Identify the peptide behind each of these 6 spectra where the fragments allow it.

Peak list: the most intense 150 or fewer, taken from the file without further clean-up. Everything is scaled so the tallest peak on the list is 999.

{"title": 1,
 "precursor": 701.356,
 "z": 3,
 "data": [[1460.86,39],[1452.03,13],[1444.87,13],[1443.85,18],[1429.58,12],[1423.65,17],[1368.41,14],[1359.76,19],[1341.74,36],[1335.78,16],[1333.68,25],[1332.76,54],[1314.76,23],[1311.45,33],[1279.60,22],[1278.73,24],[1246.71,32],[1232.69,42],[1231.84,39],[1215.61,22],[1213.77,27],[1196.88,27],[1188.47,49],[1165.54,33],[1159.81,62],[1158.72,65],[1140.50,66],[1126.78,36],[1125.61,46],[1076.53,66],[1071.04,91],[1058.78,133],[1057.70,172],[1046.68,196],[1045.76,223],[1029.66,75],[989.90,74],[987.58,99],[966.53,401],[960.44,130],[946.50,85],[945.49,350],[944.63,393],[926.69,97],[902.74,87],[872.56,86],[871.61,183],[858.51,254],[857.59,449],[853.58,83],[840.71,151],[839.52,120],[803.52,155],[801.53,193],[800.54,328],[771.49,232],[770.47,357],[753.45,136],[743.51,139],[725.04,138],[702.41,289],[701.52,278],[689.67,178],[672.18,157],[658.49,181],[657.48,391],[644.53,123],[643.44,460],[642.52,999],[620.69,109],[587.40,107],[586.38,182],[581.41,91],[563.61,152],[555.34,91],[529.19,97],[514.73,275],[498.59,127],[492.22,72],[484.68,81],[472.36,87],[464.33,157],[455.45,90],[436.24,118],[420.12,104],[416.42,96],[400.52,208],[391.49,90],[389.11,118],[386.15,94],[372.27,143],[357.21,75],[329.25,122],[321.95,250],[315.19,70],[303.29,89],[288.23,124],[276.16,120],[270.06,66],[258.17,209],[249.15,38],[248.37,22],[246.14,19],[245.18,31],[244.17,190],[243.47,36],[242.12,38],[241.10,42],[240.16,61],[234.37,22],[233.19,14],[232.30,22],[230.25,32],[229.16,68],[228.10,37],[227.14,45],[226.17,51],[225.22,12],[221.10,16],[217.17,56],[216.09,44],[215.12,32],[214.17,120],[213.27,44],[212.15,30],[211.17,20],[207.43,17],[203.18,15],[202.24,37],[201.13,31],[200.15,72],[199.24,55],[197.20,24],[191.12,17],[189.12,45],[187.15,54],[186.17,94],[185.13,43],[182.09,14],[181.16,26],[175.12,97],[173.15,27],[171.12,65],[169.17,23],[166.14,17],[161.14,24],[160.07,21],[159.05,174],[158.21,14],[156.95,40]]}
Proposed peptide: KEAAWAITN[Deamidated]ATSGGTPEQIR (0.95)
PTMs: deamidation on N9; Theoretical neutral mass: 2101.0440 Da; Matched intensity: 43%; Backbone bonds with an ion: 15 of 19
What each peak is: 642.52 (y5), 643.44 (y5 iso1), 857.59 (y8), 944.63 (y9), 657.48 (b6), 770.47 (b7), 800.54 (y7), 858.51 (y8 iso1), 321.95 (y5++), 771.49 (b7 iso1), 1045.76 (y10), 258.17 (b2), 801.53 (y7 iso1), 871.61 (b8), 586.38 (b5), 658.49 (b6 iso1), 1057.70 (b10), 743.51 (y6), 1058.78 (b10 iso1), 288.23 (y2), 329.25 (b3 or b6++), 987.58 (y19++), 175.12 (y1), 416.42 (y3), 872.56 (b8 iso1), 853.58 (b8-H2O), 1158.72 (b11), 1332.76 (y13), 1231.84 (y12), 1460.86 (b15), 1341.74 (b14-H2O), 1333.68 (y13 iso1), 1314.76 (y13-H2O), 1359.76 (b14)

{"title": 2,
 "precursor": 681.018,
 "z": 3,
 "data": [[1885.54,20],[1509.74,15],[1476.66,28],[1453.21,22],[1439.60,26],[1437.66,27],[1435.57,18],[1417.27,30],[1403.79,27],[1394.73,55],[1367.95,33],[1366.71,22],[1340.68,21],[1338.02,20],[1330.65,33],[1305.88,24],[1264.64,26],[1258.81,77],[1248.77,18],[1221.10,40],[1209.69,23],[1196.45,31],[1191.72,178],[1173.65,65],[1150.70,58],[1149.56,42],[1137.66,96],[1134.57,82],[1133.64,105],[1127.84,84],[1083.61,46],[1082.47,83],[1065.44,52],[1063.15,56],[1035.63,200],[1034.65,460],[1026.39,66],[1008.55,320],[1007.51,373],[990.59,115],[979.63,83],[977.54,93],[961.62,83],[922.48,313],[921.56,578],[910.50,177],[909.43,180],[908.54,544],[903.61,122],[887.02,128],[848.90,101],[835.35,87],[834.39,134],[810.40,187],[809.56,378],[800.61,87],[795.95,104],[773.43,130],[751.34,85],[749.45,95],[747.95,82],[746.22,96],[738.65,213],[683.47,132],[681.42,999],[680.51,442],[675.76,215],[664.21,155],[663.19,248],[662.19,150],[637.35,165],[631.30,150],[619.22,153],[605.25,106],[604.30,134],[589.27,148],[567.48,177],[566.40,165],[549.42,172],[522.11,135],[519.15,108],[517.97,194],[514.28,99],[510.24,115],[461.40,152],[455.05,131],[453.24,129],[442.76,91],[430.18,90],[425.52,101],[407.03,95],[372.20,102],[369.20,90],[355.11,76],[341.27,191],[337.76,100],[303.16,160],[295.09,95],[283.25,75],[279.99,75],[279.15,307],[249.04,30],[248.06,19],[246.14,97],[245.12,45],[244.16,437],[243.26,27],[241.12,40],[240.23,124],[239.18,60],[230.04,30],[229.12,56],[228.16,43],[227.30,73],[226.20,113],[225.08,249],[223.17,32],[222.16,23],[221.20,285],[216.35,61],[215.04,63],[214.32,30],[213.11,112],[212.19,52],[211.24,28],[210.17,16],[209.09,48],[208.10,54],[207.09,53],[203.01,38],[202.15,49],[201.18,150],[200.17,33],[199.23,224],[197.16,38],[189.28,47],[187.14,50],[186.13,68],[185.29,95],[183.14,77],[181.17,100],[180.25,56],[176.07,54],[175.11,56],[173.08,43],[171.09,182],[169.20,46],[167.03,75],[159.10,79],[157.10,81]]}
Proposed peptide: DLSHIGDAVVISC[Carbamidomethyl]AK[Carbamidomethyl]DGVK (0.55); or DLSHIGDAVVISC[Carbamidomethyl]AKD[Carbamidomethyl]GVK (0.15)
What each peak is for the first candidate: 921.56 (y8), 908.54 (b9), 1034.65 (y9), 809.56 (b8), 1007.51 (b10), 922.48 (y8 iso1), 738.65 (y14++), 1035.63 (y9 iso1), 517.97 (y9++), 810.40 (b8 iso1), 909.43 (b9 iso1), 567.48 (y10++), 566.40 (b5), 303.16 (y3), 461.40 (y8++), 201.18 (a2), 604.30 (b12++), 834.39 (y7), 455.05 (b9++), 453.24 (b4), 903.61 (y8-H2O), 1133.64 (y10), 337.76 (y6++), 246.14 (y2), 835.35 (y7 iso1), 1134.57 (y10 iso1), 1367.95 (b13), 211.24 (b2-H2O)

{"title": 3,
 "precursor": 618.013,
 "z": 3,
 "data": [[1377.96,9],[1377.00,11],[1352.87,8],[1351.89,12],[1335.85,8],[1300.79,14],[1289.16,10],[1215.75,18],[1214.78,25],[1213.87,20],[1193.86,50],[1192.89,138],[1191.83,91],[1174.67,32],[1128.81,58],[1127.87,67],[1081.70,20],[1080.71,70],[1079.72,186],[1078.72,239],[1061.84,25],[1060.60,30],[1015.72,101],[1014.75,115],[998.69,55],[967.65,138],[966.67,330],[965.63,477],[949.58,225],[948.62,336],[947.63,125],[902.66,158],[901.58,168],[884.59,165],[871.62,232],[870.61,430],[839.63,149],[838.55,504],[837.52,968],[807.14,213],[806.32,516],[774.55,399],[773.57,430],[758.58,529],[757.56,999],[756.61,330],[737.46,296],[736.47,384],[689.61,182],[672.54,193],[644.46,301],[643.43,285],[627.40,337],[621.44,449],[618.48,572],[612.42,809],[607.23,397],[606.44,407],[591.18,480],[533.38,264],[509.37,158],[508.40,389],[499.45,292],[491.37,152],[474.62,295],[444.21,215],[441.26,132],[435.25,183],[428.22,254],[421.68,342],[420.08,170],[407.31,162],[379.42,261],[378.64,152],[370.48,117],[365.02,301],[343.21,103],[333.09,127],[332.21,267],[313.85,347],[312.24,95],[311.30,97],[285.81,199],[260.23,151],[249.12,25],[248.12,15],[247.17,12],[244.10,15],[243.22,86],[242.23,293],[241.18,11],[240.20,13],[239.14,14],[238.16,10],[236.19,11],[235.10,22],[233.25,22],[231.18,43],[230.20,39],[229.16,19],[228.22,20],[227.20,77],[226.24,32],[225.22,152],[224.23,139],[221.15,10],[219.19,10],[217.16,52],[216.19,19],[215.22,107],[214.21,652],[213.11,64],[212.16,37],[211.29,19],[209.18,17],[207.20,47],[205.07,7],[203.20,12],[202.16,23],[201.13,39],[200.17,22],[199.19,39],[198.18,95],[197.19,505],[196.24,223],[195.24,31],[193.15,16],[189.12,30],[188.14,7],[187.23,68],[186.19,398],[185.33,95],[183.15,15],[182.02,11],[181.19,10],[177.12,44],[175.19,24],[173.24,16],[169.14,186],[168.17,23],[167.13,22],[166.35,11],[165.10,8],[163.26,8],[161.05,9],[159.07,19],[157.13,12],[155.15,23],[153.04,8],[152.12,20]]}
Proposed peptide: QLSFK[Carbamidomethyl]IIQTDLTM[Oxidation]LK (0.70)
What each peak is: 837.52 (y7), 612.42 (parent-H2O+++), 214.21 (a2), 806.32 (y13++), 838.55 (y7 iso1), 965.63 (y8), 621.44 (y5), 508.40 (y4), 736.47 (y6), 966.67 (y8 iso1), 644.46 (b5-NH3), 242.23 (b2), 499.45 (b8-H2O++), 643.43 (b5-H2O), 1078.72 (y9), 444.21 (b7++), 1079.72 (y9 iso1), 407.31 (y3), 509.37 (y4 iso1), 225.22 (b2-NH3), 491.37 (y4-NH3), 260.23 (y2), 224.23 (b2-H2O), 311.30 (y5++ or b3-H2O), 1191.83 (y10), 998.69 (b8-NH3), 1060.60 (y9-H2O), 1214.78 (b10-NH3), 1215.75 (b10-NH3 iso1)

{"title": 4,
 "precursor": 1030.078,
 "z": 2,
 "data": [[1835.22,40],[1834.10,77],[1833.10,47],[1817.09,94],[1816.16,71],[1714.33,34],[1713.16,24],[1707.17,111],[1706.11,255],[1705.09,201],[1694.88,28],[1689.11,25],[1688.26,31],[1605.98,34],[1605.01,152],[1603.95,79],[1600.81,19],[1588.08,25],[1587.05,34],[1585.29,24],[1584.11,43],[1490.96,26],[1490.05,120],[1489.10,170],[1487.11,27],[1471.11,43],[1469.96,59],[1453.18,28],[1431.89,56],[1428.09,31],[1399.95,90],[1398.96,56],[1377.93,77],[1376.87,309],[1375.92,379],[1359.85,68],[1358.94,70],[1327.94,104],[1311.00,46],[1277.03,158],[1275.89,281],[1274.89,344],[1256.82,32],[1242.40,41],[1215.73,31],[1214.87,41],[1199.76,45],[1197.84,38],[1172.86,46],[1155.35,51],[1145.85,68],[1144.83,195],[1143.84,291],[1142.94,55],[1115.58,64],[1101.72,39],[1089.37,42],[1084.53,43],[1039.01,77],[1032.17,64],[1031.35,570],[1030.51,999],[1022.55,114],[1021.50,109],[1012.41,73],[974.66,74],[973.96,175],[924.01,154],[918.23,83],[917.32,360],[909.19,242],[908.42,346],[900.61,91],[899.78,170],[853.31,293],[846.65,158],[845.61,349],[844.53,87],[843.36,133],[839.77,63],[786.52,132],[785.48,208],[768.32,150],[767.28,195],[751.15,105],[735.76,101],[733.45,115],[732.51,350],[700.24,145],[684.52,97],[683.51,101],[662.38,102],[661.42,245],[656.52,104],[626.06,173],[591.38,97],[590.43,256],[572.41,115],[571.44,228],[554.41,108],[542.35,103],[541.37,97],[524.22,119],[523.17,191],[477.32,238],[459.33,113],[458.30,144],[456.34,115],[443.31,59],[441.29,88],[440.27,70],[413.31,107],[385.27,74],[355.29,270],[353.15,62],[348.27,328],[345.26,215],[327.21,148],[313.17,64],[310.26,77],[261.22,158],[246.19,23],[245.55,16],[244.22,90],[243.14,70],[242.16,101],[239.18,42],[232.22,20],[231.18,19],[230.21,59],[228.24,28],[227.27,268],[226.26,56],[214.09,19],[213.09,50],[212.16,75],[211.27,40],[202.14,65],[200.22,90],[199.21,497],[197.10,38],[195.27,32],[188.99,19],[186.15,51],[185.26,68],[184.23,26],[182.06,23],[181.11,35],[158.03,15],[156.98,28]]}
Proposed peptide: IIQTDLTMLK[Carbamidomethyl]LAALESNK (0.70)
What each peak is: 199.21 (a2), 1375.92 (y12), 917.32 (y16++), 732.51 (y7), 845.61 (y8), 1274.89 (y11), 348.27 (y3), 1376.87 (y12 iso1), 853.31 (y15++), 1143.84 (y10), 1275.89 (y11 iso1), 355.29 (b3), 227.27 (b2), 590.43 (y5), 1706.11 (y15 iso1), 661.42 (y6), 477.32 (y4), 571.44 (b5), 785.48 (b7), 1705.09 (y15), 1144.83 (y10 iso1), 973.96 (y17++), 1489.10 (y13), 261.22 (y2), 846.65 (y8 iso1), 786.52 (b7 iso1), 1490.05 (y13 iso1), 733.45 (y7 iso1), 456.34 (b4), 554.41 (b5-NH3), 1327.94 (b11), 656.52 (a6), 662.38 (y6 iso1), 684.52 (b6), 591.38 (y5 iso1), 244.22 (y2-NH3), 1603.95 (y14), 1469.96 (b13), 1398.96 (b12), 1833.10 (y16), 1471.11 (b13 iso1), 1214.87 (b10), 1197.84 (b10-NH3), 1587.05 (y14-NH3), 1256.82 (y11-H2O), 1215.73 (b10 iso1), 1588.08 (y14-NH3 iso1)

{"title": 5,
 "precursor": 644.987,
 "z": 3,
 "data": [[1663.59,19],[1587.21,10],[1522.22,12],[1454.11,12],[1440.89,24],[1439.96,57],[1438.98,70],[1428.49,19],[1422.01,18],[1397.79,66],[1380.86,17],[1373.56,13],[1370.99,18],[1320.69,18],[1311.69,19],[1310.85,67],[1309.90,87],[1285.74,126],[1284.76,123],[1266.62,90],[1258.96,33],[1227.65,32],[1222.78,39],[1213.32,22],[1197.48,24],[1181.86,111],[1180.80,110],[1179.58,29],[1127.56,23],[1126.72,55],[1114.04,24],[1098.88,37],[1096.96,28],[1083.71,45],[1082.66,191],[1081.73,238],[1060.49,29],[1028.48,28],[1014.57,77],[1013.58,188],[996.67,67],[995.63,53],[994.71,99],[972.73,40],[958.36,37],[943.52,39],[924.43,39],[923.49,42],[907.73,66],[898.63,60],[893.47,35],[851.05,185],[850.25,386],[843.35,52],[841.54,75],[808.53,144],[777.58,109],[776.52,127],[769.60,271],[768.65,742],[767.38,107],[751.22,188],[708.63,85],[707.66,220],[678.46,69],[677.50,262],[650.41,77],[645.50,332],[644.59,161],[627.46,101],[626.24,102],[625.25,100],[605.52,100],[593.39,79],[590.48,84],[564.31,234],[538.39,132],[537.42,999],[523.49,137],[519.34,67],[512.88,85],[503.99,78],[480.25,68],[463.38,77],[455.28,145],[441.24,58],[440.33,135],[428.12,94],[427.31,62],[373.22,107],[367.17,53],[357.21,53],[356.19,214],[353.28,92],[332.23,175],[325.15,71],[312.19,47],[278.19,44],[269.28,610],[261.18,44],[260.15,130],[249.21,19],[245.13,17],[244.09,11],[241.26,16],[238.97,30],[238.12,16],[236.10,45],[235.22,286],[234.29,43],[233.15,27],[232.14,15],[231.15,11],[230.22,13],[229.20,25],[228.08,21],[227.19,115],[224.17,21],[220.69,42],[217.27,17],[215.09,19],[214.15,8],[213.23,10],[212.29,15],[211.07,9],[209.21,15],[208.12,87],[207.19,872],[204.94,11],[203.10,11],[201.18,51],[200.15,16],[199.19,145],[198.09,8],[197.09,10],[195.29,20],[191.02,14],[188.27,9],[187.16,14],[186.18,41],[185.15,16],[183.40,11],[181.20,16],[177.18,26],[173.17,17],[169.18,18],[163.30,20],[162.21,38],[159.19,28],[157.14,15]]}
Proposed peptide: SFYPEEVSSMVLTK[Carbamidomethyl]MK (0.90)
PTMs: carbamidomethylation on K14; Theoretical neutral mass: 1931.9373 Da; Matched intensity: 33%; Backbone bonds with an ion: 14 of 15; Source protein: Heat shock cognate 71 kDa protein (HSPA8, P11142)
What each peak is: 207.19 (a2), 768.65 (y13++), 850.25 (y14++), 235.22 (b2), 677.50 (y5), 1081.73 (y9), 564.31 (y4), 1082.66 (y9 iso1), 260.15 (y2-H2O), 776.52 (y6), 1180.80 (y10), 994.71 (y8), 1309.90 (y11), 512.88 (y13+++), 463.38 (y3), 1438.98 (y12), 678.46 (y5 iso1), 1310.85 (y11 iso1), 907.73 (y7), 1439.96 (y12 iso1), 995.63 (y8 iso1), 278.19 (y2), 923.49 (y15++)

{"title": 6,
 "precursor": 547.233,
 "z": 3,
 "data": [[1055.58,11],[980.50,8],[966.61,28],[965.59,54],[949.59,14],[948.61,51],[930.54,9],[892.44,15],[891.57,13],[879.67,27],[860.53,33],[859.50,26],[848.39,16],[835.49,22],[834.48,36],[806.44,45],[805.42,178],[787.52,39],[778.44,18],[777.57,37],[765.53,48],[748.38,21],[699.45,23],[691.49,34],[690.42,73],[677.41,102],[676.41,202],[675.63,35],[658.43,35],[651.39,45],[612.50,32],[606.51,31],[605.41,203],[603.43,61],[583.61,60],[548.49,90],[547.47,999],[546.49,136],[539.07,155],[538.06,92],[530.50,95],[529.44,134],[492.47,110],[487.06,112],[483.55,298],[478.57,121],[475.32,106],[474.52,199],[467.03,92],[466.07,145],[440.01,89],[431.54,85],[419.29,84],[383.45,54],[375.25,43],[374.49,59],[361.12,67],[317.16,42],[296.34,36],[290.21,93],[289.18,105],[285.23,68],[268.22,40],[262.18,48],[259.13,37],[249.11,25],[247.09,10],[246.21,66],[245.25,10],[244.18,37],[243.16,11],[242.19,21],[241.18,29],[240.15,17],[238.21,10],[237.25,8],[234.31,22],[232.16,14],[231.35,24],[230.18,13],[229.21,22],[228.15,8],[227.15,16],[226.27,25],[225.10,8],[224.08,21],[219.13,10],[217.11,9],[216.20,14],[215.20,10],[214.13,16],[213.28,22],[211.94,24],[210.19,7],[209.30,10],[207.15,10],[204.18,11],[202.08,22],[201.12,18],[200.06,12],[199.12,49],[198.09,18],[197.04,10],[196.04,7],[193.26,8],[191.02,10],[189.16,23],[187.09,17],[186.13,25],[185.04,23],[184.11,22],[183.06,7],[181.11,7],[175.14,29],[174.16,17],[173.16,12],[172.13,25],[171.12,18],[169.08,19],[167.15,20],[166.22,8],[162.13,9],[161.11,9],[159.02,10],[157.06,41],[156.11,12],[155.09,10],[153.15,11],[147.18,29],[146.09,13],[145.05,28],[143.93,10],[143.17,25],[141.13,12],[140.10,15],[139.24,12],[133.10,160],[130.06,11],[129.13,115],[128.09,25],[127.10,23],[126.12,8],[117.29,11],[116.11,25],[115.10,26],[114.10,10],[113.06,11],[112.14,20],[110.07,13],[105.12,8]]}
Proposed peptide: no reliable match

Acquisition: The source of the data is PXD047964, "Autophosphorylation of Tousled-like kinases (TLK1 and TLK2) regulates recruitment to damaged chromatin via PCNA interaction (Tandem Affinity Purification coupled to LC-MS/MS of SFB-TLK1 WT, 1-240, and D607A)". The sample was taken from Homo sapiens. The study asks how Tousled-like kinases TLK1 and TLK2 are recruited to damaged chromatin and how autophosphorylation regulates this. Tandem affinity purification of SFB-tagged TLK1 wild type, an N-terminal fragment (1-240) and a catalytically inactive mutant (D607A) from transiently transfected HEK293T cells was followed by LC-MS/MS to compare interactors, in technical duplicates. Proteolysis was carried out with trypsin. MS instrument: Orbitrap Fusion Lumos. Fragments were measured at unit resolution, so match them within 0.5 m/z.